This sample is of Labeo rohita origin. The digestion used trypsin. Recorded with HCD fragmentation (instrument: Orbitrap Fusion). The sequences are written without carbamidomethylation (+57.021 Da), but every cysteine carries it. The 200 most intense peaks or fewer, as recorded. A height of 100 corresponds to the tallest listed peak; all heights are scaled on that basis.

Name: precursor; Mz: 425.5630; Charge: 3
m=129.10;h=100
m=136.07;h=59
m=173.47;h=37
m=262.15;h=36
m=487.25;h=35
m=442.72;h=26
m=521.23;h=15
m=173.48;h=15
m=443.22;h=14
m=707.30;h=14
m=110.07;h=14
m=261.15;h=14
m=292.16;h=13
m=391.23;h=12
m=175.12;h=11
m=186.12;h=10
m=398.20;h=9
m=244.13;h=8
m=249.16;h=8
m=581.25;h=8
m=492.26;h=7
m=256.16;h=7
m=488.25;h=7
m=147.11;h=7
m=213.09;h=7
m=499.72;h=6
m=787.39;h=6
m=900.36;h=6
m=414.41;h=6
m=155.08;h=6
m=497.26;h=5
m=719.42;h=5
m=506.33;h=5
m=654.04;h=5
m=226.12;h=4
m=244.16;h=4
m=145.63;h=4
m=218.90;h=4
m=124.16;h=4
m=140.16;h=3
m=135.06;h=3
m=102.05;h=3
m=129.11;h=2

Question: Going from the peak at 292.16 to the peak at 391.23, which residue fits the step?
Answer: Here the gap is 99.07, a match for valine (V) with its residue mass of 99.07.

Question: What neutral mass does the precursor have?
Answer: Subtract 1.00728 from the m/z and multiply the result by 3: 1273.667 Da.

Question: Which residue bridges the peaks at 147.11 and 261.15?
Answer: They sit 114.04 apart, and that matches asparagine (N) (residue mass 114.04).

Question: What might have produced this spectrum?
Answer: YKVPDGKPENK
Conf.: high

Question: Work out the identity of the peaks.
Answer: 102.05 E immonium; 129.10 y1-H2O+; 136.07 Y immonium; 147.11 y1+; 244.13 y4++; 261.15 y2+; 292.16 b2+; 391.23 b3+; 398.20 int(PDGK); 442.72 y8++; 443.22 y8++ 13C; 487.25 y4+; 488.25 y4+ 13C; 492.26 y9++; 787.39 y7+

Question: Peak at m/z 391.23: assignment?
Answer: What appears at m/z 391.23 is b3+, namely the first 3 residues (YKV), charge 1+.

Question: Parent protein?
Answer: Integrator complex subunit 12 (H4Q32_005267, A0ABQ8N218), residues 790 to 800 (shared; other genes: 2).

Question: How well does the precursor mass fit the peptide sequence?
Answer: Calculation gives m/z 425.5628, hence an error of +0.4 ppm.